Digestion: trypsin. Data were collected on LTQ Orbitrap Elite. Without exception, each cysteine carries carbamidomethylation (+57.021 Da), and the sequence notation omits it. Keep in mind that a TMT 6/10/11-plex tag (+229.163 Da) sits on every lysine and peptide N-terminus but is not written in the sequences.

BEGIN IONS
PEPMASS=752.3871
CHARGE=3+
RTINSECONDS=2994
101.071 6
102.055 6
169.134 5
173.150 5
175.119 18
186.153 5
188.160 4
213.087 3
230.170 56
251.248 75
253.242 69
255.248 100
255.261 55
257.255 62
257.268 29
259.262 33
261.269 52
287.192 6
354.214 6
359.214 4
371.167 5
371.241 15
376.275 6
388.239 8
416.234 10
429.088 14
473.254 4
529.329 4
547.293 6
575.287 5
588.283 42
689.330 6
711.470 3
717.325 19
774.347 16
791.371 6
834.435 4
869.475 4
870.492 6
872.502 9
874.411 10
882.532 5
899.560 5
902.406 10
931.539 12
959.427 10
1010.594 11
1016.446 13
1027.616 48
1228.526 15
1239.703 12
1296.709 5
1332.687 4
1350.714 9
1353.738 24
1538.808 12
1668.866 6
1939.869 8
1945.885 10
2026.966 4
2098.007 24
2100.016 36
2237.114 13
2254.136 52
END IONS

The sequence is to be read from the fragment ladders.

For the precursor at m/z 752.3871 in charge state 3+, the neutral mass is 2254.139 Da.

Here is the y series, read from the C-terminus and starting from water plus a proton (19.018):
y1 175.119: +156.101 = R
y3 371.241: +196.122 = a gap that fits P + V (order open)
y(n) 899.560: +528.319 = an open gap
y(n) 1027.616: +128.056 = Q
y(n) 1239.703: +212.087 = a gap that fits D + P (order open)
y(n) 1296.709: +57.006 = G
y(n) 1353.738: +57.029 = G
y(n) 1538.808: +185.070 = a gap that fits A + N, or G + Q (order open)
MH+ minus the last y ion: 716.34 = an open gap

Start at 1.007 (a proton) and follow the b series from the N-terminus:
b1 287.192: +286.185 = G with the terminal +229.16
b2 416.234: +129.042 = E
b3 473.254: +57.020 = G
b4 588.283: +115.029 = D
b5 717.325: +129.042 = E
b6 774.347: +57.022 = G
b7 902.406: +128.059 = Q
b8 959.427: +57.021 = G
b9 1016.446: +57.019 = G
b11 1228.526: +212.080 = a gap that fits D + P (order open)

Putting the steps together: GEGDEGQGG[gap 212.080]Q[gap 528.319][gap 196.122]R. This is not a full sequence.

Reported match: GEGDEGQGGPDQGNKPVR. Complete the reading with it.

212.080 Da is PD, whose residues add up to 212.080.
528.319 Da is GNK[TMT6plex], whose residues add up to 528.322.
196.122 Da is PV, whose residues add up to 196.121.
The peptide's calculated mass is 2254.134 Da.

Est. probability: 99%
Fragment matches: 101.071 (Imm-Q), 102.055 (Imm-E), 175.119 (y1), 230.170 (intact tag), 287.192 (b1), 354.214 (y3-NH3), 371.241 (y3), 388.239 (a2), 416.234 (b2), 473.254 (b3), 529.329 (int. GNK), 588.283 (b4), 689.330 (a5), 711.470 (y4-NH3), 717.325 (b5), 774.347 (b6), 834.435 (y14++), 874.411 (a7), 882.532 (y6-NH3), 899.560 (y6), 902.406 (b7), 959.427 (b8), 1010.594 (y7-NH3), 1016.446 (b9), 1027.616 (y7), 1228.526 (b11), 1239.703 (y9), 1296.709 (y10), 1353.738 (y11), 1538.808 (y13)